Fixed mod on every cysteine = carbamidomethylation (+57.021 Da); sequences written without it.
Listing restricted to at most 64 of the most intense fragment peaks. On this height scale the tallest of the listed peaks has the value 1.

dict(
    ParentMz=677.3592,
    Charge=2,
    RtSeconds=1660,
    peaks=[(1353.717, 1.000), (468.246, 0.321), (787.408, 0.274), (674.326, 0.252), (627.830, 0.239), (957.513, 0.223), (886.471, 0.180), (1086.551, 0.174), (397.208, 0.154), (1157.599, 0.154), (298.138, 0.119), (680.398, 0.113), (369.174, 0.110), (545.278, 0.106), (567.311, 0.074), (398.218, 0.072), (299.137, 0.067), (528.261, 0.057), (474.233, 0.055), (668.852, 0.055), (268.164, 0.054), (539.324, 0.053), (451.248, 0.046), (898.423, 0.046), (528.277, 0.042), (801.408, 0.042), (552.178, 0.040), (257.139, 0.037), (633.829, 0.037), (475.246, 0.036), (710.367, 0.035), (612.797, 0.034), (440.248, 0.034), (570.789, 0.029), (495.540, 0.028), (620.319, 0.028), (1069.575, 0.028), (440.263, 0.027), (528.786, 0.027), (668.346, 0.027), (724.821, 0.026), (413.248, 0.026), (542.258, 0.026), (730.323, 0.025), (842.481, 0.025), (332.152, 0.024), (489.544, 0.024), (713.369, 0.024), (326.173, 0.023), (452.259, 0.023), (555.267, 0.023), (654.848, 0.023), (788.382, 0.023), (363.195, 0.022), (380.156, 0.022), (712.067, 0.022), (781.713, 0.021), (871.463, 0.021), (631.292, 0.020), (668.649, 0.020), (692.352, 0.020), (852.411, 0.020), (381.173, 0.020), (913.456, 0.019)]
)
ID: VPAEAVLEANGQR
Assignment confidence: 0.99
Calculated monoisotopic mass: 1352.7048 Da; Precursor mass error: -0.7 ppm; Intensity explained: 75%; Protein: Periplasmic multidrug efflux lipoprotein (CCNA_03218, A0A0H3CCK1); Residues: 285-297; Organism: Caulobacter vibrioides; Residues the ladder does not order: N10-R13
Fragment ions: b3 at 268.164, PAE internal at 298.138, PAEA internal at 369.174, b4 at 397.208, a5 at 440.248, b5 at 468.246, y4 at 474.233, y5-NH3 at 528.261, y5 at 545.278, b6 at 567.311, y11-NH3²⁺ at 570.789, y12²⁺ at 627.830, precursor-H2O²⁺ at 668.346, precursor-NH3²⁺ at 668.852, y6 at 674.326, b7 at 680.398, y7 at 787.408, y8 at 886.471, y9 at 957.513, y10 at 1086.551, y11 at 1157.599, precursor at 1353.717

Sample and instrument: Taxon: Caulobacter vibrioides NA1000. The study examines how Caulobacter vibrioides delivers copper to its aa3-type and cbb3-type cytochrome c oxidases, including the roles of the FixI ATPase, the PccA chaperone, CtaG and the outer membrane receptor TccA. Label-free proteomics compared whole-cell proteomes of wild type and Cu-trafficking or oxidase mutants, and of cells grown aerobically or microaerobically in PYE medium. Conditions of this sample: strain: NA1000; material: whole cells. Proteolysis was carried out with trypsin. Spectra from timsTOF Pro.